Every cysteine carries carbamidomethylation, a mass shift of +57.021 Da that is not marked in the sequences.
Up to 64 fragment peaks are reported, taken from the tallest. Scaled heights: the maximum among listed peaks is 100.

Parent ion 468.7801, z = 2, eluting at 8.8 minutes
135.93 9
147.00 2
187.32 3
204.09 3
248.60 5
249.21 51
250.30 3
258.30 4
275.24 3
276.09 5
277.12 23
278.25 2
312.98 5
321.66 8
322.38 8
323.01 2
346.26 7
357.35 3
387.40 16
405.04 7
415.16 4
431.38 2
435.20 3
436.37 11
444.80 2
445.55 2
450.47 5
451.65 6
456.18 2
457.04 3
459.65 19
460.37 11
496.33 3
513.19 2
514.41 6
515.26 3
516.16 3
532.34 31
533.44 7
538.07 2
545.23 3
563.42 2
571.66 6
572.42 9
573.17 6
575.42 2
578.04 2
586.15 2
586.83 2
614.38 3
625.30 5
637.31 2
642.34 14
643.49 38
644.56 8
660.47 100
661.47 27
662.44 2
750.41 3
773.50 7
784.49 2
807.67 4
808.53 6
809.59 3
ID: YIQSVAKK, 99%
Calculated mass: 935.5440 Da; Mass error: +1.7 ppm; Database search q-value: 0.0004; Order not fixed by the main ion series: Y1-I2, S4-V5
Annotation: 249.21 is a2; 275.24 is y2; 277.12 is b2; 346.26 is y3; 459.65 is p-18(2+); 514.41 is y5-18; 532.34 is y5; 533.44 is y5 M+1; 642.34 is y6-18; 660.47 is y6; 661.47 is y6 M+1

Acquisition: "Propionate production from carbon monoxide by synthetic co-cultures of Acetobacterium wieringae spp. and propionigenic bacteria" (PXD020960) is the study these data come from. The study's record names Acetobacterium wieringae and Anaerotignum neopropionicum DSM 3847. Cell pellets lysed in SDS buffer with sonication; 60 µg protein run shortly on SDS-PAGE, lane cut into four slices, reduced, alkylated, in-gel trypsin digested, C18 cleanup; nanoLC C18 reversed phase, LTQ-Orbitrap XL positive mode, data-dependent CID MS/MS, label-free quantitation. Recorded for this sample: strain: Acetobacterium wieringae strain JM + Anaerotignum neopropionicum DSM 3847; material: cell pellet; treatment: carbon monoxide with 20 mM acetate; medium: basal medium with 1 mM formate, 0.1 g/L yeast extract, 20 mM acetate, CO/N2/CO2 (50:30:20) headspace; time: day 4; extract: SDS lysate, in-gel trypsin digest; fraction: gel slice 2. The proteins had been digested by trypsin. Spectra were acquired by CID fragmentation. MS2 resolution: low (0.5 m/z tolerance).